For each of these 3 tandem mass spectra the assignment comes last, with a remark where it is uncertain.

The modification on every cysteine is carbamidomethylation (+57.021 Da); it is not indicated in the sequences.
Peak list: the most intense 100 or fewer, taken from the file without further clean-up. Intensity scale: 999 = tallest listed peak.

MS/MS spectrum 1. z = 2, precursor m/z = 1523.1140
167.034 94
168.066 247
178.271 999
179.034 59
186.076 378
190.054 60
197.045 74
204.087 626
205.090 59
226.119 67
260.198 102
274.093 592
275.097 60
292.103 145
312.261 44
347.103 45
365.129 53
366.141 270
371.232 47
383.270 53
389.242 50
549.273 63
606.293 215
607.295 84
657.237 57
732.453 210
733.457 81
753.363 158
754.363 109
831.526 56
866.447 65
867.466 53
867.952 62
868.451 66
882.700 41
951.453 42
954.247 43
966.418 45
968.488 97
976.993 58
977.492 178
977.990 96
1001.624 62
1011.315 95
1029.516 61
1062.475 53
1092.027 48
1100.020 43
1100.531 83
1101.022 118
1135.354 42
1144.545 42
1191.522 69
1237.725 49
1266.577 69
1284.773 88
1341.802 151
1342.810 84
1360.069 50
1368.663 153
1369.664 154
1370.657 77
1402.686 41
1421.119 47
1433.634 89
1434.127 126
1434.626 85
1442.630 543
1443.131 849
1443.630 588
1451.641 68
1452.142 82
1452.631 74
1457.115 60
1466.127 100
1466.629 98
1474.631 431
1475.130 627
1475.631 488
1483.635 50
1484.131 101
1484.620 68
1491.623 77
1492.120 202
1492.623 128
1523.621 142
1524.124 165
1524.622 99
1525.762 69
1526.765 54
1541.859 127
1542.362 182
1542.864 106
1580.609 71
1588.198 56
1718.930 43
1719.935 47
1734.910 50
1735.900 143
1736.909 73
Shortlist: unassigned

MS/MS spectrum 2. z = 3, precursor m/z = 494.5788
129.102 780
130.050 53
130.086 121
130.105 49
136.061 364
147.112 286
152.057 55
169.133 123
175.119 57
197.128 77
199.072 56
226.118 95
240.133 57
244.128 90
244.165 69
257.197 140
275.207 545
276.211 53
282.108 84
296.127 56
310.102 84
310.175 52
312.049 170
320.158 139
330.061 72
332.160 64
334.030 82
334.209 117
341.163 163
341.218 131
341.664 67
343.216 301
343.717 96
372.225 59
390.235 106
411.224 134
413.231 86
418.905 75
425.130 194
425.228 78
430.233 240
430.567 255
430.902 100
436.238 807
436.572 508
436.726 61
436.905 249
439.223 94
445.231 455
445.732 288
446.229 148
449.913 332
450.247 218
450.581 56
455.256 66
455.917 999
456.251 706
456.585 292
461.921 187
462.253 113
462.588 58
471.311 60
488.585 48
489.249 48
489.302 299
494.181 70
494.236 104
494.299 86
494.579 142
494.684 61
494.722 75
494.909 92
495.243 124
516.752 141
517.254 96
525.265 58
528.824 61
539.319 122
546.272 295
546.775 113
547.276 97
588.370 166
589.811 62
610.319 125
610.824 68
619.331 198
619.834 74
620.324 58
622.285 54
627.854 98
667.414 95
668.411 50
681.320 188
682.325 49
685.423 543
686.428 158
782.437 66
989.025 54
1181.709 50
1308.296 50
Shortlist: {"[Acetyl]-SS[Phospho]EDKKPVVDKK": "fairly confident", "[Acetyl]-S[Phospho]SEDKKPVVDKK": "doubtful"}
Same sequence; the site is what is uncertain.
Precursor mass error: -1.9 ppm
Identified fragments (first sequence):
147.11  y1
275.21  y2
390.24  y3
489.30  y4
588.37  y5
685.42  y6
343.22  y6^2
471.31  y8^2
528.82  y9^2
130.05  b1
129.10  y1-18
130.09  y1-17
257.20  y2-18
372.23  y3-18
667.41  y6-18
334.21  y6-18^2
627.85  y11-98^2
199.07  b2-98
461.92  prec-98^3
494.58  prec^3
411.22  internal-PVVD
539.32  internal-PVVDK
130.11  y1-18 iso1
276.21  y2 iso1
343.72  y6^2 iso1
462.25  prec-98^3 iso1
462.59  prec-98^3 iso2
494.91  prec^3 iso1
495.24  prec^3 iso2
668.41  y6-18 iso1
686.43  y6 iso1

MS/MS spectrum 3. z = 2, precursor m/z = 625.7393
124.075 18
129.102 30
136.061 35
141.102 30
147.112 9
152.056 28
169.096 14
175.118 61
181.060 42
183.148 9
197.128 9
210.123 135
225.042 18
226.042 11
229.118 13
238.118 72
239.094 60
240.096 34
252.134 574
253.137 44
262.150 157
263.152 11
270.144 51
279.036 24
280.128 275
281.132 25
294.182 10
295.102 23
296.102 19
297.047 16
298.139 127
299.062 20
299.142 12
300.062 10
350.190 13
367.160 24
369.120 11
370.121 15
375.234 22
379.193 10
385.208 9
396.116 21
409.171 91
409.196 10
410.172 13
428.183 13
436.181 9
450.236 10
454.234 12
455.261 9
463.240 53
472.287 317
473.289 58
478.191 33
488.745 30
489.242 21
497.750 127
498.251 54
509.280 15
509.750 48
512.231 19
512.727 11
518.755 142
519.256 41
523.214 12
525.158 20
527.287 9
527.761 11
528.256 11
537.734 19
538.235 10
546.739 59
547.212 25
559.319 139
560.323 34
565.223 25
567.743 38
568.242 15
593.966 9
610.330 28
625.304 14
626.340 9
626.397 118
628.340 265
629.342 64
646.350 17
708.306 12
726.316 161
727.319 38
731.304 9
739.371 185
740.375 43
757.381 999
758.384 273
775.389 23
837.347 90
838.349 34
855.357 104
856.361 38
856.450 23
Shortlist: {"[Acetyl]-SS[Phospho]VES[Phospho]SPISR": "tentative", "[Acetyl]-S[Phospho]SVES[Phospho]SPISR": "doubtful", "[Acetyl]-SS[Phospho]VESS[Phospho]PISR": "doubtful", "[Acetyl]-S[Phospho]SVESS[Phospho]PISR": "doubtful"}
Same sequence; the site is what is uncertain.
Identified fragments (first sequence):
175.12  y1
262.15  y2
375.23  y3
472.29  y4
559.32  y5
726.32  y6
855.36  y7
428.18  y7^2
297.05  b2
396.12  b3
525.16  b4
455.26  y4-17
628.34  y6-98
708.31  y6-18
757.38  y7-98
837.35  y7-18
379.19  y7-98^2
856.45  y8-98
512.23  y9-98^2
279.04  b2-18
298.14  b3-98
229.12  internal-VE
385.21  internal-SPIS
263.15  y2 iso1
299.14  b3-98 iso1
473.29  y4 iso1
512.73  y9-98^2 iso1
560.32  y5 iso1
629.34  y6-98 iso1
727.32  y6 iso1
758.38  y7-98 iso1
838.35  y7-18 iso1
856.36  y7 iso1

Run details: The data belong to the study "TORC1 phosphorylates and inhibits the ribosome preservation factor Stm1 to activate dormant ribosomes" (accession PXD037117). The study's record names Saccharomyces cerevisiae and Homo sapiens. What were the spectra measured on? Orbitrap Fusion Lumos.